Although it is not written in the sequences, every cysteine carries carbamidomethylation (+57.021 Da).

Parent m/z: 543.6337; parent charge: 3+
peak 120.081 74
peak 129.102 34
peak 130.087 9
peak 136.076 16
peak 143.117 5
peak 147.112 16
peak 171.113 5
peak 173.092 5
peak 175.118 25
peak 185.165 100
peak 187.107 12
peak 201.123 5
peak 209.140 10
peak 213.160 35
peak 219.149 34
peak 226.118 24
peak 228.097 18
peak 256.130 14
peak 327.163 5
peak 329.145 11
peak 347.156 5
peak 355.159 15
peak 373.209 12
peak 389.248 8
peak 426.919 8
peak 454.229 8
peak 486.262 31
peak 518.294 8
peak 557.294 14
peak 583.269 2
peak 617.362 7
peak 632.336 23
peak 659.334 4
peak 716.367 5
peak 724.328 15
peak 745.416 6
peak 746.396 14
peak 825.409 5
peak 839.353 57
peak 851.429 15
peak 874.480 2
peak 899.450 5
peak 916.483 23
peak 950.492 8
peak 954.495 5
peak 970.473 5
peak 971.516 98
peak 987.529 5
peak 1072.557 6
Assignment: LVVSSATPQEVENKK
Probability correct: 99%
Elemental formula: C70H121N19O25; Calculated monoisotopic mass: 1627.8781 Da; Error: +0.7 ppm; Backbone bonds with an ion: 9 of 14; Organism: Arabidopsis thaliana; Order not shown by the fragments: L1-V2, S4-A6, P8-Q9, N13-K14
Interpreted peaks: 147.112 -> y1, 389.248 -> y3, 518.294 -> y4, 617.362 -> y5, 746.396 -> y6, 971.516 -> y8, 486.262 -> y8^2, 1072.557 -> y9, 659.334 -> y12^2, 213.160 -> b2, 129.102 -> y1-H2O, 130.087 -> y1-NH3, 954.495 -> y8-NH3, 185.165 -> a2, 327.163 -> TPQ internal, 347.156 -> SSAT internal, 355.159 -> PQE internal, 373.209 -> VVSS internal, 454.229 -> PQEV internal, 583.269 -> PQEVE internal

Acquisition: Sample: Arabidopsis thaliana. Experimental condition: strain: Col-0; material: roots; treatment: naphthyl acetic acid; dose: 5 µM; time: 3 days after treatment (17 days growth); medium: 0.3x Murashige and Skoog, 1% sucrose, liquid; extract: anti-GFP co-immunoprecipitation of crosslinked microsomes. Protease used: trypsin. What were the spectra measured on? Q Exactive.